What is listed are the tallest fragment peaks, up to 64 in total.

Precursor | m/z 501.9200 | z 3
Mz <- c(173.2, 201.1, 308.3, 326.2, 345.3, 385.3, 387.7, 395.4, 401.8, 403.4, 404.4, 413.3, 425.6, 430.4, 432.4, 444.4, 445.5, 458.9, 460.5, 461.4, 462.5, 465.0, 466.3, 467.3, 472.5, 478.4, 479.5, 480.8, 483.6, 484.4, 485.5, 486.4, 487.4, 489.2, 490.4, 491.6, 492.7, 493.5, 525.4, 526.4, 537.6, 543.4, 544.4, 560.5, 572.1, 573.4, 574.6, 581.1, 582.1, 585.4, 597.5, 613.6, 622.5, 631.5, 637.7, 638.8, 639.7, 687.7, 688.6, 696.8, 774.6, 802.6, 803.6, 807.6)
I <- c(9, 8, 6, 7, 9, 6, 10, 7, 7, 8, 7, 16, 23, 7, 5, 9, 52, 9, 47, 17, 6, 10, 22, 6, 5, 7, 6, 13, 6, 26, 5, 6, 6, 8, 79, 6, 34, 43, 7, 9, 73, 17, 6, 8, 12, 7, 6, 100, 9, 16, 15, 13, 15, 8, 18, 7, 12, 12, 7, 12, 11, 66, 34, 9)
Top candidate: ETLSAIDSAHNAFK (almost certain)
Modifications: none
Calculated mass: 1502.7365 Da
Mass error: +1.1 ppm
Order not shown by the fragments: A5-I6, S8-K14
Annotated peaks: b3-H2O = 326.2; y7++ or y11+++ = 387.7; y12+++ = 425.6; y8++ = 445.5; y10++ = 537.6; y11++ = 581.1; y12++ = 637.7; y13++ = 687.7; y7 = 774.6

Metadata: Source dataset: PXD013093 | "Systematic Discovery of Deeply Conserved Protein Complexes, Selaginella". The sample was obtained from Selaginella moellendorffii. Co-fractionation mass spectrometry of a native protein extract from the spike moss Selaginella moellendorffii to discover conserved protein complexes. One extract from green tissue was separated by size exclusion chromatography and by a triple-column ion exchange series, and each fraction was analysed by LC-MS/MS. Digested with trypsin. Data were collected on Orbitrap Fusion Lumos. Fragment tolerance: 0.5 m/z.